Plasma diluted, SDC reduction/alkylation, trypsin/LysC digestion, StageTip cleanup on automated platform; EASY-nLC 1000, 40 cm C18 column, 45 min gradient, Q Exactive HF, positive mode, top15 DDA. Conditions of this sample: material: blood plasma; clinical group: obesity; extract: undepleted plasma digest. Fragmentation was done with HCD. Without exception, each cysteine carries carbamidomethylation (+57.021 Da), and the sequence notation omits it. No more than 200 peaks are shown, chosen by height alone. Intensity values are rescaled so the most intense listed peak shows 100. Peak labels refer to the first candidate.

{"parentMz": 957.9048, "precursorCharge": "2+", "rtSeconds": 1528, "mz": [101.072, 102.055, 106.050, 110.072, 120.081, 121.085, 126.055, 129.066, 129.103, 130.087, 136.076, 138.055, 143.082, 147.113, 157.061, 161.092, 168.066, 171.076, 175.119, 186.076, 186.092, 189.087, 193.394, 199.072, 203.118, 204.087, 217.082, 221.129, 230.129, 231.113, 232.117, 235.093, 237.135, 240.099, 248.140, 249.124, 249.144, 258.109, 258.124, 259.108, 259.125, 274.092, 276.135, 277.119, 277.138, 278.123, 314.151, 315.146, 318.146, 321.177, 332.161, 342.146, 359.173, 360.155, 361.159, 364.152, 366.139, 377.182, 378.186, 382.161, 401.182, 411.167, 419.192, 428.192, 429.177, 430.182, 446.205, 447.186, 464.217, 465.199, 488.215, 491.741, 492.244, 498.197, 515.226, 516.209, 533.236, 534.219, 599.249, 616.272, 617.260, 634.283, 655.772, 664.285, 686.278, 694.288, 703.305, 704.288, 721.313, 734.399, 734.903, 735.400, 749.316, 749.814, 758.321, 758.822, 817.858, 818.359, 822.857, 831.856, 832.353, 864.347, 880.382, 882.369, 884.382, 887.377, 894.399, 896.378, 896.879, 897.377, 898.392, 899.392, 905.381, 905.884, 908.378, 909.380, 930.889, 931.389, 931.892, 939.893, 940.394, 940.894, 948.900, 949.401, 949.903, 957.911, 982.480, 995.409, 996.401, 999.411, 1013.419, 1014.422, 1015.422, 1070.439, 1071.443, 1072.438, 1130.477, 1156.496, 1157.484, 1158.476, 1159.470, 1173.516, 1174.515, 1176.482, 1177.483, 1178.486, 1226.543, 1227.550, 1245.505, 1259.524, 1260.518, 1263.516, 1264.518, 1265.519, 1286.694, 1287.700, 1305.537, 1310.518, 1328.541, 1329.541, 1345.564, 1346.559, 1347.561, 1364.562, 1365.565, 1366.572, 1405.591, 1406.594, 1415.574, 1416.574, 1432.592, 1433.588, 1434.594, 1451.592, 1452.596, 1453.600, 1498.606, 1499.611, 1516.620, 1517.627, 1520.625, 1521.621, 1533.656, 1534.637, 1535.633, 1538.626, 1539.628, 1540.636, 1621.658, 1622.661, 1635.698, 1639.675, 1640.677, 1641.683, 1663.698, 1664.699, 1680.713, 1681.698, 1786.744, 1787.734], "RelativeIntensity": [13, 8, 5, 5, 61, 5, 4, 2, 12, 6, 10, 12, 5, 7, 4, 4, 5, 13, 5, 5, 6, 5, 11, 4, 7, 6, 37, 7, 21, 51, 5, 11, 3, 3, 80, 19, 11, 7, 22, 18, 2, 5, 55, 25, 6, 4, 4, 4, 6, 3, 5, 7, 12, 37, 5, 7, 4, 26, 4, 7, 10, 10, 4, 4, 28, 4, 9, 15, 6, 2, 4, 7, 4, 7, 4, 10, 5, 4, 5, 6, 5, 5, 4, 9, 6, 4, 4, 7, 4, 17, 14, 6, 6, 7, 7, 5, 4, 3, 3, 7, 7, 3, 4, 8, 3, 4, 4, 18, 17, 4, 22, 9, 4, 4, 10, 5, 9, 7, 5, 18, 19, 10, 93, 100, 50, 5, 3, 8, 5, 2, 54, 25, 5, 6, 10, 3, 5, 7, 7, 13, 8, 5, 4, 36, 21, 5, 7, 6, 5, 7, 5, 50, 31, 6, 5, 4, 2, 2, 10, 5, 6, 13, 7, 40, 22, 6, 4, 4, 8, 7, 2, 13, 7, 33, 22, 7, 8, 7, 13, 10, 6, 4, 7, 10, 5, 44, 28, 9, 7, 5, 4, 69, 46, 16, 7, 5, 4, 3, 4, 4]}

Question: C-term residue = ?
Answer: S (serine).

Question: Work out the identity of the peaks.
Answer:
m/z 106.050: y1
m/z 235.093: y2
m/z 382.161: y3
m/z 898.392: y8
m/z 1013.419: y9
m/z 1176.482: y10
m/z 1263.516: y11
m/z 1364.562: y12
m/z 1451.592: y13
m/z 1538.626: y14
m/z 1639.675: y15
m/z 1786.744: y16
m/z 276.135: b2
m/z 377.182: b3
m/z 464.217: b4
m/z 1173.516: b10
m/z 1345.564: b12
m/z 1432.592: b13
m/z 1533.656: b14
m/z 1680.713: b15
m/z 905.381: b16^2+
m/z 217.082: y2-18
m/z 364.152: y3-18
m/z 465.199: y4-18
m/z 880.382: y8-18
m/z 995.409: y9-18
m/z 1158.476: y10-18
m/z 1245.505: y11-18
m/z 1346.559: y12-18
m/z 1433.588: y13-18
m/z 1520.625: y14-18
m/z 1621.658: y15-18
m/z 258.124: b2-18
m/z 259.108: b2-17
m/z 359.173: b3-18
m/z 360.155: b3-17
m/z 446.205: b4-18
m/z 447.186: b4-17
m/z 533.236: b5-18
m/z 534.219: b5-17
m/z 634.283: b6-18
m/z 721.313: b7-18
m/z 884.382: b8-18
m/z 999.411: b9-18
m/z 1156.496: b10-17
m/z 1328.541: b12-17
m/z 664.285: b12-18^2+
m/z 1415.574: b13-17
m/z 1516.620: b14-17
m/z 758.321: b14-18^2+
m/z 1663.698: b15-17
m/z 831.856: b15-18^2+
m/z 896.378: b16-18^2+
m/z 101.072: a1
m/z 248.140: a2
m/z 948.900: precursor-18^2+
m/z 957.911: precursor^2+
m/z 161.092: int TS-28
m/z 171.076: int TS-18
m/z 189.087: int TS
m/z 221.129: int FT-28
m/z 231.113: int FT-18
m/z 249.124: int FT
m/z 277.119: int FE
m/z 102.055: immonium E
m/z 120.081: immonium F
m/z 136.076: immonium Y
m/z 121.085: immonium F iso1
m/z 232.117: int FT-18 iso1
m/z 249.144: a2 iso1
m/z 259.125: b2-18 iso1
m/z 277.138: b2 iso1
m/z 278.123: int FE iso1
m/z 361.159: b3-17 iso1
m/z 378.186: b3 iso1
m/z 758.822: b14-18^2+ iso1
m/z 832.353: b15-18^2+ iso1
m/z 896.879: b16-18^2+ iso1
m/z 897.377: b16-18^2+ iso2
m/z 899.392: y8 iso1
m/z 905.884: b16^2+ iso1
m/z 949.401: precursor-18^2+ iso1
m/z 949.903: precursor-18^2+ iso2
m/z 1014.422: y9 iso1
m/z 1015.422: y9 iso2
m/z 1159.470: y10-18 iso1
m/z 1174.515: b10 iso1
m/z 1177.483: y10 iso1
m/z 1178.486: y10 iso2
m/z 1264.518: y11 iso1
m/z 1265.519: y11 iso2
m/z 1329.541: b12-17 iso1
m/z 1347.561: y12-18 iso1
m/z 1365.565: y12 iso1
m/z 1366.572: y12 iso2
m/z 1416.574: b13-17 iso1
m/z 1434.594: y13-18 iso1
m/z 1452.596: y13 iso1
m/z 1453.600: y13 iso2
m/z 1517.627: b14-17 iso1
m/z 1521.621: y14-18 iso1
m/z 1539.628: y14 iso1
m/z 1540.636: y14 iso2
m/z 1622.661: y15-18 iso1
m/z 1640.677: y15 iso1
m/z 1641.683: y15 iso2
m/z 1664.699: b15-17 iso1
m/z 1787.734: y16 iso1

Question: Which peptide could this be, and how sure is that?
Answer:
- QFTSSTSYN(+0.98)RGDSTFES | very high

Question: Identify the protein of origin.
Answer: Fibrinogen alpha chain (FGA, P02671), residues 582 to 598.

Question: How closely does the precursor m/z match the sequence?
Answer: Calc. m/z 957.9030, error +1.8 ppm.